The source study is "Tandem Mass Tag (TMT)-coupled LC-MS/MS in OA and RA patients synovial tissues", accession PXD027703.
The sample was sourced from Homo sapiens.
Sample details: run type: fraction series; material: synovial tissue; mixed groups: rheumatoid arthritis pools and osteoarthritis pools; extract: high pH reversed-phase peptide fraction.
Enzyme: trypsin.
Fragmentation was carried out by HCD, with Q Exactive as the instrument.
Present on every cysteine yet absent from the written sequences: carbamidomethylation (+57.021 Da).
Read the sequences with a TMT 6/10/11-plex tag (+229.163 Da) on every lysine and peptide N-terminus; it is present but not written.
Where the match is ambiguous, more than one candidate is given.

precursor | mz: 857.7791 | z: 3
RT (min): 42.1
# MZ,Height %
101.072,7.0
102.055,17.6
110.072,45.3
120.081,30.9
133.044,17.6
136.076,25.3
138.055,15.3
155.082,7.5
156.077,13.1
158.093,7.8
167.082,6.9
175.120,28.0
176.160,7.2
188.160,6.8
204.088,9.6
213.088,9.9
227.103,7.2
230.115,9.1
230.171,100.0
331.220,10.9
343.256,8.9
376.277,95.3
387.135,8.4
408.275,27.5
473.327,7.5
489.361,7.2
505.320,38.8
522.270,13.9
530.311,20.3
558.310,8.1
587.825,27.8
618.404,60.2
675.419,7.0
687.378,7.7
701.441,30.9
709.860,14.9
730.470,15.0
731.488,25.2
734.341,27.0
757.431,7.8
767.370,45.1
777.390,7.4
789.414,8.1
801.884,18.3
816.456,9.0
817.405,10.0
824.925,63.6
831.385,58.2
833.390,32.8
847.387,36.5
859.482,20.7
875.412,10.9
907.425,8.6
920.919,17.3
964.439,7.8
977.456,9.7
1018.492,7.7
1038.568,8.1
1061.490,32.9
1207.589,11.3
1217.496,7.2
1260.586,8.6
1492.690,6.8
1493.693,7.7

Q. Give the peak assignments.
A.
y1 376.277
y2 505.320
y3 618.404
y4 731.488
b1 343.256
b3++ 408.275
b5++ 530.311
b6++ 587.825
b8++ 709.860
b9++ 767.370
b10++ 847.387
b11++ 920.919
b12++ 977.456
immonium E 102.055
immonium F 120.081
immonium C(cam) 133.044
tag ion 230.171

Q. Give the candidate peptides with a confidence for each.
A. {"LKDEDDEDDCFILEK": "firm, 99%"}

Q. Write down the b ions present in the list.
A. b1, b3, b5, b6, b8, b9, b10, b11 and b12.

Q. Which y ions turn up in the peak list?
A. y1, y2, y3 and y4.

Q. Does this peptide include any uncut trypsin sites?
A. 1 missed: after K2.

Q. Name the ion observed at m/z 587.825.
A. m/z 587.825 is due to b6++, that is, the first 6 residues (LKDEDD), charge 2+.